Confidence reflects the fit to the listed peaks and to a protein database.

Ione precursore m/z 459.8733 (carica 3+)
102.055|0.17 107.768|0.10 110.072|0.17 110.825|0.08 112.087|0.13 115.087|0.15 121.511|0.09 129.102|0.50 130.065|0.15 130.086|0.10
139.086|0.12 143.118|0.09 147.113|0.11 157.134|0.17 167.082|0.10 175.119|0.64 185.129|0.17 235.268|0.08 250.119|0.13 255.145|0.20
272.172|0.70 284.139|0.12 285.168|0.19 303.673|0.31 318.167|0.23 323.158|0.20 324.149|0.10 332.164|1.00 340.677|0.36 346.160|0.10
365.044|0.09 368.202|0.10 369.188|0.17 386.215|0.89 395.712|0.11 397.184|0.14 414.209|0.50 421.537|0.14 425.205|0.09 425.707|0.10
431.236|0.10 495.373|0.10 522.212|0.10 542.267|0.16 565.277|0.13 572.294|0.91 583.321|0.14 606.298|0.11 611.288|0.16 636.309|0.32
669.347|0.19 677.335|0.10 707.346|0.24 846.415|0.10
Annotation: nothing assigned
Assignment: no peptide assigned
Neutral mass: 1376.598 Da

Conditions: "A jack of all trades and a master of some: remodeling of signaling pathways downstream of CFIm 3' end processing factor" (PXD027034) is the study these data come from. organism=Homo sapiens. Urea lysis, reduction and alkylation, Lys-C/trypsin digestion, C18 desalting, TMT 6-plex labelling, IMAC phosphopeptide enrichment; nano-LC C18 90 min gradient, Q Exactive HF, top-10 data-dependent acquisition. Sample details: material: cultured cells (cell line). Measurements were performed with Q Exactive HF as the instrument.